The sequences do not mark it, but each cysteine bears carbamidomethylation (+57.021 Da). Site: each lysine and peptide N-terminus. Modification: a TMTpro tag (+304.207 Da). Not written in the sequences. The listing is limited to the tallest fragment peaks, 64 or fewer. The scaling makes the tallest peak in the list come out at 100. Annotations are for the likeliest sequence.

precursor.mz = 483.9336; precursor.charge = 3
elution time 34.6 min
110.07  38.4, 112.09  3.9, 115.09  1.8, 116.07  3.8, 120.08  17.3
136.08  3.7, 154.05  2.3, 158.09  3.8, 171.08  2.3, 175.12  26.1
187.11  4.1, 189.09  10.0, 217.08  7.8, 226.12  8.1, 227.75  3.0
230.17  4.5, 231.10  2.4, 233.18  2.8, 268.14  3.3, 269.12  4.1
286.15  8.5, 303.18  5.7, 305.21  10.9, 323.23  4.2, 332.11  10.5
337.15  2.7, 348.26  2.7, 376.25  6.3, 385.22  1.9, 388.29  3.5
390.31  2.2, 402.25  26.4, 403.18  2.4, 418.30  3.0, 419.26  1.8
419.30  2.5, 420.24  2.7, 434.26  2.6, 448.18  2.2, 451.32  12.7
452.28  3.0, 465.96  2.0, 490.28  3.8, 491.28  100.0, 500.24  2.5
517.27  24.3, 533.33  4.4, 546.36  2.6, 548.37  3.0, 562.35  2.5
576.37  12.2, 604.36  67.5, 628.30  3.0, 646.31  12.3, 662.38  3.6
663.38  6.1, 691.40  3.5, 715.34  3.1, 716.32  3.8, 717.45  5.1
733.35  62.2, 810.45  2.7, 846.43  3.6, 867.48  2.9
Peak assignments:
175.12,y1 +R
303.18,y2 +Q
402.25,y3 +V
517.27,y4 +D
646.31,y5 +E
733.35,y6 +S
846.43,y7 +I
376.25,b1 +A
491.28,b2 +D
604.36,b3 +L
717.45,b4 +I
158.09,y1-NH3
286.15,y2-NH3
385.22,y3-NH3
500.24,y4-NH3
628.30,y5-H2O
715.34,y6-H2O
716.32,y6-NH3
348.26,a1
576.37,a3
189.09,SE-CO internal
217.08,SE internal
332.11,SED internal
112.09,immonium R-NH3
305.21,whole tag
Likeliest peptide: ADLISEDVQR (confidence 99%)
Theoretical neutral mass: 1448.7796 Da; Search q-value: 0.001; Protein match: Rho guanine nucleotide exchange factor 1 (ARHGEF1, Q92888); Residues: 127-136; Organism: Homo sapiens; Precursor neutral mass: 1448.779 Da

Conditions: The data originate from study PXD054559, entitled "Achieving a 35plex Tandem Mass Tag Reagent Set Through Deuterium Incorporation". In terms of species, the sample is from Homo sapiens. Sample conditions: material: cells. The protease used was trypsin. Fragmentation by HCD.